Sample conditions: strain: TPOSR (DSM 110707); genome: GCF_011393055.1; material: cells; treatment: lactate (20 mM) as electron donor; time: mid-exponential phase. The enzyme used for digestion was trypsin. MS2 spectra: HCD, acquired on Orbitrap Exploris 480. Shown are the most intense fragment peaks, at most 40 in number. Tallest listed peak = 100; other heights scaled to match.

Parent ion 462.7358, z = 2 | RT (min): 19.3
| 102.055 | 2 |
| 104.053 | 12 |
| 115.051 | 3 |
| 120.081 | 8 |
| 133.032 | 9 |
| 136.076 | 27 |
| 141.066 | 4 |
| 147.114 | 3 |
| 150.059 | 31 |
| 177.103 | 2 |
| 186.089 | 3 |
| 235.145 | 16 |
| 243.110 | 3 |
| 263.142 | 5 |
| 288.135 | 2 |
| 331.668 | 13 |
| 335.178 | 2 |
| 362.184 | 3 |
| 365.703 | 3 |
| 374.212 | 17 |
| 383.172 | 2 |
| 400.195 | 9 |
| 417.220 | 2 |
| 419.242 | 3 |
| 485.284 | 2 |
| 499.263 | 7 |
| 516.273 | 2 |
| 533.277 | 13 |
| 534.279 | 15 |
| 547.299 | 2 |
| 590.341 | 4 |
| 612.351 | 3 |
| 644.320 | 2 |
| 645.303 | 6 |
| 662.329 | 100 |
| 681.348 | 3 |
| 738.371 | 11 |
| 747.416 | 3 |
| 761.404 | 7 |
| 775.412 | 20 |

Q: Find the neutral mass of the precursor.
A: Using (m/z − 1.00728) × 2, the mass is 923.457 Da.

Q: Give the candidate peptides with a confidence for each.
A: {"YVRQDLM": 0.98}

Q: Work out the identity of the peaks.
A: 150.059 y1 +M | 761.404 y6 | 263.142 b2 +YV | 419.242 b3 +R | 547.299 b4 +Q | 662.329 b5 +D | 331.668 b5^2 | 775.412 b6 +L | 644.320 b5-H2O | 645.303 b5-NH3 | 235.145 a2 | 747.416 a6 | 400.195 RQD internal | 499.263 VRQD internal | 104.053 Imm-M | 136.076 Imm-Y

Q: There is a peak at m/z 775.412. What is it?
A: The m/z 775.412 peak is b6, meaning the first 6 residues (YVRQDL), charge 1+.

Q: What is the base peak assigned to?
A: At m/z 662.329: b5, corresponding to the first 5 residues (YVRQD), charge 1+.

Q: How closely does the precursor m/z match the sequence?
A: Computed m/z 462.7340, giving +3.8 ppm error.